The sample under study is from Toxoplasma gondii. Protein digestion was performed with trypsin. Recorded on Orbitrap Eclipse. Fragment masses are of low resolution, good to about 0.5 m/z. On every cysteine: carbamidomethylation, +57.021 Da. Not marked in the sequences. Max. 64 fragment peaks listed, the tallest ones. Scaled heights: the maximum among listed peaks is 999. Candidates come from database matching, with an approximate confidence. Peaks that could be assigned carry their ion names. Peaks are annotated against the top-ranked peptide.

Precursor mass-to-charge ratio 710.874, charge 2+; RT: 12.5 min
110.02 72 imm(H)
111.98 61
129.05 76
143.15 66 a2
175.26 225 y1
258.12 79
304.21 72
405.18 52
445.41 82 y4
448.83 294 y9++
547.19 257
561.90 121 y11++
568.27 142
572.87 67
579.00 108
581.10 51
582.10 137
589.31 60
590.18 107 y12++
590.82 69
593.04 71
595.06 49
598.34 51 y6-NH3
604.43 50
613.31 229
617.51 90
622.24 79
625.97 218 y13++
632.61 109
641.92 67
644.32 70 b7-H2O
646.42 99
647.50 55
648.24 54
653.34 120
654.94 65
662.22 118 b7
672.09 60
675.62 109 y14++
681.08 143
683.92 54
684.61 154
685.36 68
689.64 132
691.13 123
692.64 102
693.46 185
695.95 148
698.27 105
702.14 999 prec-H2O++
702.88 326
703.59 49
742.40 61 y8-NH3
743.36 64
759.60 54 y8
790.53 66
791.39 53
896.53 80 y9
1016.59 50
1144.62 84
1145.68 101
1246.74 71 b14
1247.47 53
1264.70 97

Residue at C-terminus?
R, that is, arginine.

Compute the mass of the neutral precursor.
The calculation (m/z − 1.00728) × 2 returns 1419.733 Da.

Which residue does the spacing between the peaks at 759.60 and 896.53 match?
The residue mass of histidine (H) is 137.06, which matches the gap of 136.93.

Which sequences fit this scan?
1) AVAGPEHGSVAGGRR | 99%

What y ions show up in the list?
y1, y4, y8, y9, y11, y12, y13 and y14.

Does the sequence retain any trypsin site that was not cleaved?
Yes, 1; the enzyme did not cut after R14.